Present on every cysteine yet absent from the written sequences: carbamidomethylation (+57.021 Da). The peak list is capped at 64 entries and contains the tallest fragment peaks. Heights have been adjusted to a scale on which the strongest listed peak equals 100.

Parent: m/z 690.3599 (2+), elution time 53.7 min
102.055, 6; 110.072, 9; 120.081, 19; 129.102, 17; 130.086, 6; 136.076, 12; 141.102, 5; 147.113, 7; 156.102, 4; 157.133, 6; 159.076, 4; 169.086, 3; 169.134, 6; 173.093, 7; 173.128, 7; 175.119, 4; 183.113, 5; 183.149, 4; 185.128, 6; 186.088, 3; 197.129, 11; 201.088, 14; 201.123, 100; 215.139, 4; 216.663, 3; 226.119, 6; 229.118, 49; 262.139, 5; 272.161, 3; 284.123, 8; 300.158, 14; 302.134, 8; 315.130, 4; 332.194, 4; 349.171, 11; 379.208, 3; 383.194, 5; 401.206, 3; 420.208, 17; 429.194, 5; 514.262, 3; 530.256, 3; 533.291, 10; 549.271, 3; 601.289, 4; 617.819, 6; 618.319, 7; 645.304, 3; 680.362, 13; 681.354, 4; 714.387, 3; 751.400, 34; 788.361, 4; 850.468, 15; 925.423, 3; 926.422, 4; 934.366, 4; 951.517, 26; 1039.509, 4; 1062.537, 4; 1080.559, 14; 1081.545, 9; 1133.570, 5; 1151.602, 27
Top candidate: DIAETVAFLASDK
Confidence: high
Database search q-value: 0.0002; Protein: 3-oxoacyl-[acyl-carrier-protein] reductase (fabG, B0MI41); Residues: 217-229; Neutral mass: 1378.705 Da; Order not fixed by the main ion series: D1-I2
Interpreted peaks:
201.123: a2
229.118: b2
751.400: y7
1151.602: y11
951.517: y9
120.081: imm F
129.102: y1-H2O
420.208: y4
850.468: y8
201.088: AE internal
300.158: b3
1080.559: y10
680.362: y6
349.171: y3
533.291: y5
302.134: AET internal
284.123: AET-H2O internal
173.093: AE-CO internal
147.113: y1
130.086: y1-NH3
157.133: IA-CO internal
102.055: imm E
185.128: IA internal
1133.570: y11-H2O
429.194: b4
262.139: y2
681.354: precursor-H2O^2+
1062.537: y10-H2O
332.194: AFL internal
159.076: AS internal
401.206: a4
272.161: a3

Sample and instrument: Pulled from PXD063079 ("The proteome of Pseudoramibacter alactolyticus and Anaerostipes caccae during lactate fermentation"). The study covers Anaerostipes caccae and Pseudoramibacter alactolyticus. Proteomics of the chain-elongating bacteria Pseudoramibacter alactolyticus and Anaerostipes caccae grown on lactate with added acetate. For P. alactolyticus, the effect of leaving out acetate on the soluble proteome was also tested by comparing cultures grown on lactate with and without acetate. Sample conditions: material: cells; time: mid-exponential phase. The protease here was trypsin. Instrument: Q Exactive (fragmentation by HCD).